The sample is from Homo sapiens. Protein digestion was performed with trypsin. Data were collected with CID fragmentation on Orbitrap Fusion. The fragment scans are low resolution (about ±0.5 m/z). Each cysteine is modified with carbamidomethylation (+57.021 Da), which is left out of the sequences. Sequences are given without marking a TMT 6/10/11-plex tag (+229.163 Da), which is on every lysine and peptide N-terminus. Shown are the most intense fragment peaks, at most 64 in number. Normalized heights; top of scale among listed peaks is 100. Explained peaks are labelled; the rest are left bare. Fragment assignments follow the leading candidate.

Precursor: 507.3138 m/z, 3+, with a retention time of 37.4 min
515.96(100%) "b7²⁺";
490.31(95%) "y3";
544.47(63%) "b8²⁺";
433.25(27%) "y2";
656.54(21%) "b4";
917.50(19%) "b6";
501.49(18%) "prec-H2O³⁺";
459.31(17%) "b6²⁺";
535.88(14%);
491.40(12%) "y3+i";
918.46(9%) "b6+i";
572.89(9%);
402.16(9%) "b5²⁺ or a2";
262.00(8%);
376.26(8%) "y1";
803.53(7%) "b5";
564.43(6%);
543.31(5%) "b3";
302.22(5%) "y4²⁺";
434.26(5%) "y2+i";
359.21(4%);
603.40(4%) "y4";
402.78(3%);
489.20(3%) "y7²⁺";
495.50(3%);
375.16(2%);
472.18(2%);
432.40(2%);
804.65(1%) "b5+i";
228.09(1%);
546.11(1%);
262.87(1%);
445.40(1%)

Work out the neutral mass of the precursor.
It comes to 1518.920 Da, via (m/z − 1.00728) × 3.

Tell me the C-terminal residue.
Lysine [K].

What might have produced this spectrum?
EALLFNLGGK
Reliability: 99%
Next best: none close

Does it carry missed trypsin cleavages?
Missed cleavages: none.

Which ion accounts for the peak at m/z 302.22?
The peak at m/z 302.22 is assigned to y4²⁺, which represents the last 4 residues (LGGK), charge 2+.

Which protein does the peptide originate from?
Transmembrane ascorbate-dependent reductase CYB561 (CYB561, P49447), residues 181 to 190.